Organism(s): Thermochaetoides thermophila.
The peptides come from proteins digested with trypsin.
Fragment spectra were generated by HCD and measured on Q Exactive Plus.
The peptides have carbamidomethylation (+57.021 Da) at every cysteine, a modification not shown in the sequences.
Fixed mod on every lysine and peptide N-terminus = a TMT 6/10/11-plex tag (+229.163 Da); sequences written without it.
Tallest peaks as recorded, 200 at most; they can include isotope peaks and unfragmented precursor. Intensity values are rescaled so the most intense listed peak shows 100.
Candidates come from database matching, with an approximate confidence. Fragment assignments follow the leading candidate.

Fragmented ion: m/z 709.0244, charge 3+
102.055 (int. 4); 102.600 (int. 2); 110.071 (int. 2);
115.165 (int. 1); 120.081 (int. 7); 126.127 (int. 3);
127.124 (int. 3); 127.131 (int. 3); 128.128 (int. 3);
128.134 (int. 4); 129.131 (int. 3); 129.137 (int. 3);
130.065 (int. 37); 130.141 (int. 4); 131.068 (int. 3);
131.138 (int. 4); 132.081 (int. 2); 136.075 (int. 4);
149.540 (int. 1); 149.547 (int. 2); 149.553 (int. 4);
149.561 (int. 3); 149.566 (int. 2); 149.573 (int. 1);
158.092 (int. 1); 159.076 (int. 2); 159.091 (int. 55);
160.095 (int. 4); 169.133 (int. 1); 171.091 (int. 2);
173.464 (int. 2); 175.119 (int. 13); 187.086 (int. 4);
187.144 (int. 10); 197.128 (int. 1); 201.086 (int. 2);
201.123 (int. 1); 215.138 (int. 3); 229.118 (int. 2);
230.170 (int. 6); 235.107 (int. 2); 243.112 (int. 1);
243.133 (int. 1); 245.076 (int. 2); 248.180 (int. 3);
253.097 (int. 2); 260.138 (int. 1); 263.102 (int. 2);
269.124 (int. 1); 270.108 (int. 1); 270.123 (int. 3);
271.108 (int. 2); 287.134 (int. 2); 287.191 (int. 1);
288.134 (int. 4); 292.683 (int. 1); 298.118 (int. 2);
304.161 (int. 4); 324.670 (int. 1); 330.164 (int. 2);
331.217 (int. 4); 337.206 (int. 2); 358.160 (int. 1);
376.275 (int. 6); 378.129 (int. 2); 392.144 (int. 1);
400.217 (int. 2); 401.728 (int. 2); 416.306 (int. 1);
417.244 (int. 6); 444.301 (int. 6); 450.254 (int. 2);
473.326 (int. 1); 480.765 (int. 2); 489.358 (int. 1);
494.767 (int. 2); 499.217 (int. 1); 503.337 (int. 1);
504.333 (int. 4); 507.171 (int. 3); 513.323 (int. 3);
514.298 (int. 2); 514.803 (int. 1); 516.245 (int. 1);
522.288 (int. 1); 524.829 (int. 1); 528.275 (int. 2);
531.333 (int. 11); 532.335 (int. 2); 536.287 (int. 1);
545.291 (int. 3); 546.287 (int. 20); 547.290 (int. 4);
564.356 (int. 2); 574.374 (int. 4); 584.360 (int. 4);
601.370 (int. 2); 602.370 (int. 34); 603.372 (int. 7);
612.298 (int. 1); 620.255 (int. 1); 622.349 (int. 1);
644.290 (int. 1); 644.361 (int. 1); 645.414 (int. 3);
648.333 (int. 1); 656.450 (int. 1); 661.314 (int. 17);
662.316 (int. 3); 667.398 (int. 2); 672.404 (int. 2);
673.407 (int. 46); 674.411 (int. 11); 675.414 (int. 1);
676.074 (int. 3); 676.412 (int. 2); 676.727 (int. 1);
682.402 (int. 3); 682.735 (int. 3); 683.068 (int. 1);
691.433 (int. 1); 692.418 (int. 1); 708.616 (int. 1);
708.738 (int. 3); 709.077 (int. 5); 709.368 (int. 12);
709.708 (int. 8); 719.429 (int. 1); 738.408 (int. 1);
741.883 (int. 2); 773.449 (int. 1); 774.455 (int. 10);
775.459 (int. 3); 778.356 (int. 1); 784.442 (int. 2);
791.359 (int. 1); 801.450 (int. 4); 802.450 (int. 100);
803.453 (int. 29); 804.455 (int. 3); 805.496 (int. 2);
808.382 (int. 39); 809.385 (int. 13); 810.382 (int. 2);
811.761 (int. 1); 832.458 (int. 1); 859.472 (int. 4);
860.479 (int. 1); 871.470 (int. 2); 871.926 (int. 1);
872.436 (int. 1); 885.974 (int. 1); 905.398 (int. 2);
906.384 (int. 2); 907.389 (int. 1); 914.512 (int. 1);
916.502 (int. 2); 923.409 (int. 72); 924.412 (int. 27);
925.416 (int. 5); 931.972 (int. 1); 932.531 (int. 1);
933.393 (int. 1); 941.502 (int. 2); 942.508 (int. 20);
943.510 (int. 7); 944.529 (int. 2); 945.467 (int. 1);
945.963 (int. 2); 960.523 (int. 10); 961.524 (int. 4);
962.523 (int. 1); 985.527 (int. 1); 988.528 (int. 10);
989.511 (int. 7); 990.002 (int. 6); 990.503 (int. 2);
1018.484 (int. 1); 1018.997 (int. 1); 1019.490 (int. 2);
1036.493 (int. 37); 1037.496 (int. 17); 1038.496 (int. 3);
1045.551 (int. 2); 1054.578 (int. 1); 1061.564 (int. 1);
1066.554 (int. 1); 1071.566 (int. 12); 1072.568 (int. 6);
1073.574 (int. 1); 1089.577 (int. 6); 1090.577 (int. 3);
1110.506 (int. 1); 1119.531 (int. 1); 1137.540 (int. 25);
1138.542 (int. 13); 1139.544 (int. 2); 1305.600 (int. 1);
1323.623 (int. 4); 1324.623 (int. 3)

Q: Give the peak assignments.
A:
  175.119 y1 +R
  304.161 y2 +E
  417.244 y3 +L
  546.287 y4 +E
  661.314 y5 +D
  808.382 y6 +F
  923.409 y7 +D
  1036.493 y8 +I
  1137.540 y9 +T
  1323.623 y10 +W
  331.217 b1 +T
  444.301 b2 +L
  531.333 b3 +S
  602.370 b4 +A
  673.407 b5 +A
  802.450 b6 +E
  988.528 b7 +W
  1089.577 b8 +T
  158.092 y1-NH3
  287.134 y2-NH3
  400.217 y3-NH3
  528.275 y4-H2O
  644.290 y5-NH3
  791.359 y6-NH3
  905.398 y7-H2O
  906.384 y7-NH3
  1018.484 y8-H2O
  1119.531 y9-H2O
  1305.600 y10-H2O
  513.323 b3-H2O
  584.360 b4-H2O
  784.442 b6-H2O
  1071.566 b8-H2O
  416.306 a2
  503.337 a3
  574.374 a4
  645.414 a5
  774.455 a6
  159.076 internal-SA
  187.144 internal-TI-CO
  197.128 internal-TI-H2O
  201.086 internal-AE
  201.123 internal-LS
  215.138 internal-TI
  229.118 internal-ID
  235.107 internal-DF-CO
  243.133 internal-EL
  245.076 internal-DE
  260.138 internal-WT-CO
  263.102 internal-DF
  270.123 internal-WT-H2O
  288.134 internal-WT
  330.164 internal-TID
  358.160 internal-DEL
  378.129 internal-DFD
  392.144 internal-FDE
  507.171 internal-DFDE
  516.245 internal-WTID
  102.055 Imm-E
  120.081 Imm-F
  159.091 Imm-W
  230.170 intact tag
  126.127 reporter
  127.124 reporter
  127.131 reporter
  128.128 reporter
  128.134 reporter
  129.131 reporter
  129.137 reporter
  130.141 reporter
  131.138 reporter
  160.095 Imm-W M+1
  532.335 b3 M+1
  547.290 y4 M+1
  603.372 b4 M+1
  662.316 y5 M+1
  674.411 b5 M+1
  675.414 b5 M+2
  775.459 a6 M+1
  803.453 b6 M+1
  804.455 b6 M+2
  809.385 y6 M+1
  810.382 y6 M+2
  907.389 y7-NH3 M+1
  924.412 y7 M+1
  925.416 y7 M+2
  1037.496 y8 M+1
  1038.496 y8 M+2
  1072.568 b8-H2O M+1
  1073.574 b8-H2O M+2
  1090.577 b8 M+1
  1138.542 y9 M+1
  1139.544 y9 M+2
  1324.623 y10 M+1

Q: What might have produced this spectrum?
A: TLSAAEWTIDFDELER
Probability correct: 99%